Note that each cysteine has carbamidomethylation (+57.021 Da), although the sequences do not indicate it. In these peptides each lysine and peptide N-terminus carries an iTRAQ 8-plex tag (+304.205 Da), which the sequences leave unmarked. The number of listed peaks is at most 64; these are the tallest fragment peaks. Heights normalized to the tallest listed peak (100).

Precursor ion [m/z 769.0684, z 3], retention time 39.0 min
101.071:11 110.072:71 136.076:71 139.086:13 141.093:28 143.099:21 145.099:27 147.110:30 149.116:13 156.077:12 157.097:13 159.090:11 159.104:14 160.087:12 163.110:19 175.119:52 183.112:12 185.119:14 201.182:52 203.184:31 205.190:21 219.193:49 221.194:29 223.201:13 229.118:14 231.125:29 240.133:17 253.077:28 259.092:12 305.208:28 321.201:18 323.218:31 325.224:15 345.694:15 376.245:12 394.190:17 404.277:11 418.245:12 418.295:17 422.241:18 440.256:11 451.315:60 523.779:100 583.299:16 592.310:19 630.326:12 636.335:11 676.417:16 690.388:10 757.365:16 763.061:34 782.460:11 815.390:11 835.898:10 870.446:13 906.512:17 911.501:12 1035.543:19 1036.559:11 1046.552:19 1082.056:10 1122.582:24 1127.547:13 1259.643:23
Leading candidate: NRDQLDHSETELFQLR
Assignment confidence: 90%
Precursor error: +3.0 ppm
Share of listed intensity explained: 33%
Cleavages seen: 7 of 15
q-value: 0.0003
Species: Penaeus vannamei
Precursor neutral mass: 2304.183 Da
Stretches of unproven order: N1-D3, Q4-D6, T10-E11, L12-L15
Matched peaks:
101.071 11 immonium Q
110.072 71 immonium H
136.076 71 n/a
139.086 13 n/a
141.093 28 n/a
143.099 21 n/a
145.099 27 n/a
147.110 30 n/a
149.116 13 n/a
156.077 12 n/a
157.097 13 n/a
159.090 11 n/a
159.104 14 n/a
160.087 12 n/a
163.110 19 n/a
175.119 52 y1
183.112 12 n/a
185.119 14 n/a
201.182 52 n/a
203.184 31 n/a
205.190 21 n/a
219.193 49 n/a
221.194 29 n/a
223.201 13 n/a
229.118 14 n/a
231.125 29 n/a
240.133 17 n/a
253.077 28 n/a
259.092 12 n/a
305.208 28 n/a
321.201 18 n/a
323.218 31 n/a
325.224 15 n/a
345.694 15 b3^2
376.245 12 n/a
394.190 17 n/a
404.277 11 n/a
418.245 12 n/a
418.295 17 n/a
422.241 18 n/a
440.256 11 n/a
451.315 60 n/a
523.779 100 b6^2
583.299 16 b7-H2O^2
592.310 19 b7^2
630.326 12 y10^2
636.335 11 n/a
676.417 16 y5
690.388 10 b3
757.365 16 n/a
763.061 34 p-H2O^3
782.460 11 n/a
815.390 11 b11^2
835.898 10 n/a
870.446 13 n/a
906.512 17 y7
911.501 12 n/a
1035.543 19 y8
1036.559 11 n/a
1046.552 19 b6
1082.056 10 n/a
1122.582 24 y9
1127.547 13 n/a
1259.643 23 y10

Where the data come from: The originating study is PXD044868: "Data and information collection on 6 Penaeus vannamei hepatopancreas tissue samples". Taxon: Penaeus vannamei. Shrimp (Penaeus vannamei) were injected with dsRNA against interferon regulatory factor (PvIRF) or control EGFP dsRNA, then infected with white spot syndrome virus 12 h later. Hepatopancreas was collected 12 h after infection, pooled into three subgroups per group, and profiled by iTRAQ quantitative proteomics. Recorded for this sample: material: hepatopancreas; treatment: white spot syndrome virus infection; time: 12 h post infection. Peptides were generated by digestion with trypsin. These spectra were measured on Q Exactive HF.